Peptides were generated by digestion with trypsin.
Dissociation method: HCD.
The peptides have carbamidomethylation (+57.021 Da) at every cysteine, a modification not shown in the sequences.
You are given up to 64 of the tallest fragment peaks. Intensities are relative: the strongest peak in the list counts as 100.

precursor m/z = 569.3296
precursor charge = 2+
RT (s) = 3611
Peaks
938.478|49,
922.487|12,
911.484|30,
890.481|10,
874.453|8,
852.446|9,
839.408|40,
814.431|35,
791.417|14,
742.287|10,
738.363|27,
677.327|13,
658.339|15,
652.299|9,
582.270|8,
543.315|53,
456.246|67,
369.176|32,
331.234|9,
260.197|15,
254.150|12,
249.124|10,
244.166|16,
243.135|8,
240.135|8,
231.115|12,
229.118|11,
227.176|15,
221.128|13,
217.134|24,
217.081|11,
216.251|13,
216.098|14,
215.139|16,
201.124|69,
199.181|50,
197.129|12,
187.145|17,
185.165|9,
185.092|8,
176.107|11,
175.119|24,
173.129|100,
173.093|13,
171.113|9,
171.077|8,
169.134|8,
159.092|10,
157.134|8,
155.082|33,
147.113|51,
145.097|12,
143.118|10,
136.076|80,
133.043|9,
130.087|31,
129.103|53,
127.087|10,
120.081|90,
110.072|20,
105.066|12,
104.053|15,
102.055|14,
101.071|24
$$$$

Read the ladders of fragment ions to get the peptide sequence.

The precursor appears at m/z 569.3296 with charge 2+; its neutral mass is 1136.645 Da.

The y ladder begins at 19.018 (water plus a proton) and is read from the C-terminus:
y1 147.113: +128.095 = K
y2 260.197: +113.084 = L/I
y3 331.234: +71.037 = A
y5 543.315: +212.081 = a gap that may be D + P (this step gives no order)
y6 658.339: +115.024 = D
y? 814.431: +156.092 = a gap that may be R, or G + V (this step gives no order)
y? 911.484: +97.053 = P
MH+ - last y ion: 226.17 = a mass that would fit L/I + L/I

Putting the steps together: <gap 226.17>P<gap 156.092>D<gap 212.081>ALK. This is not a full sequence. Each L may be isoleucine.

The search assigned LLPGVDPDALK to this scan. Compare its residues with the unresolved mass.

LL weighs 226.168, for the gap of 226.17.
GV weighs 156.090, for the gap of 156.092.
PD weighs 212.080, for the gap of 212.081.
Whole peptide: calculated 1136.644 Da, measured 1136.645.

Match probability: 99%
What each peak is: 456.25 [y9^2], 543.32 [y5], 129.10 [y1-H2O], 147.11 [y1], 199.18 [a2], 814.43 [y8], 369.18 [int(PGVD)], 130.09 [y1-NH3], 911.48 [y9], 260.20 [y2], 227.18 [b2], 658.34 [y6], 254.15 [int(PGV)], 331.23 [y3]